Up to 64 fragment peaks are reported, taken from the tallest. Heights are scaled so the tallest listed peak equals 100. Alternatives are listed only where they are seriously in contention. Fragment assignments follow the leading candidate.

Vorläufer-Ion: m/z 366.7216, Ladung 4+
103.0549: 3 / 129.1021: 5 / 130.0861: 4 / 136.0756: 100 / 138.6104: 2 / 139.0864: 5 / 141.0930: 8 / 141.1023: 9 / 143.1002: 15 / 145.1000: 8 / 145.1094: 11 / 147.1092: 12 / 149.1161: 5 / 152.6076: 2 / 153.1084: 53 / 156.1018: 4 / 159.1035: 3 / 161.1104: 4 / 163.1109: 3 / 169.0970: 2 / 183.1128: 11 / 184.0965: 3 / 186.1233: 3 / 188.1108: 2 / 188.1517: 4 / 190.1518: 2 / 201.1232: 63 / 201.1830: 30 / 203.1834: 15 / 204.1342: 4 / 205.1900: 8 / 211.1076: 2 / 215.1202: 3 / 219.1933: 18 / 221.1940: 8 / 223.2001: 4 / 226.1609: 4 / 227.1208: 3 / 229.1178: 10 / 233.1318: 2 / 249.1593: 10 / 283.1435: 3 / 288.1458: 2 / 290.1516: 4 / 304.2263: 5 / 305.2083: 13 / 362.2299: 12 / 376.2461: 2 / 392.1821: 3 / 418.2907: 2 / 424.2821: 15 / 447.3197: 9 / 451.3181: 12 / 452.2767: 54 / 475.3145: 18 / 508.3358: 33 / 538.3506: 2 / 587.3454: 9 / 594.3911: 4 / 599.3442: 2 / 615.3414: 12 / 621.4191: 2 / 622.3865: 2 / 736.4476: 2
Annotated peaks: {"451.3181": "y1 +K[+304.2054]", "226.1609": "y1++", "508.3358": "y2 +G", "621.4191": "y3 +L", "736.4476": "y4 +D", "452.2767": "b1 +[+304.2054]-F", "615.3414": "b2 +Y", "424.2821": "a1", "587.3454": "a2", "136.0756": "imm(Y)", "305.2083": "whole tag"}
Sequences that fit:
1) [+304.2054]-FYLDLGK[+304.2054] [0.99]
Molecular formula: C56[13C]14H110N14[15N]2O17
Theoretical neutral mass: 1462.8645 Da
Explained intensity: 37%
Bond coverage: 6 of 6
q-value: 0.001
Source protein: Tritium exchange subunit (MAE_45040, B0JTM3)
Protein positions: 223-229
Neutral mass: 1462.857 Da
Order not shown by the fragments: none

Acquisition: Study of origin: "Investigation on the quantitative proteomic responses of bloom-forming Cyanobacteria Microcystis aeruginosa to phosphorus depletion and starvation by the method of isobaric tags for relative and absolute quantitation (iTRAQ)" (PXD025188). Source organism: Microcystis aeruginosa. Enzyme: trypsin. Instrument used: Q Exactive HF. Fragmentation used: HCD.